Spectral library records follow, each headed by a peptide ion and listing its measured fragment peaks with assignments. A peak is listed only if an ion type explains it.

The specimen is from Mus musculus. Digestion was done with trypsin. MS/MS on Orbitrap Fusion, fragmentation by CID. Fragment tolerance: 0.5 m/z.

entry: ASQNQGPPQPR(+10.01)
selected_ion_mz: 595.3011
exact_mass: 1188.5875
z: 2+
moz: [282.26, 507.44, 512.30, 516.50, 529.26, 530.43, 560.17, 568.20, 569.20, 570.18, 604.43, 605.34, 661.43, 662.57, 789.47, 903.51, 908.48]
rel: [202, 104, 63, 106, 160, 61, 999, 144, 209, 99, 406, 61, 452, 80, 110, 79, 257]
ion: ["y2", "y4", "b5-NH3", "y9++", "b5", "b5 iso1", "y10++", "b6-H2O", "b6-NH3", "b6-NH3 iso1", "y5", "y5 iso1", "y6", "y6 iso1", "y7", "y8", "b9"]
Conf.: secure, 99%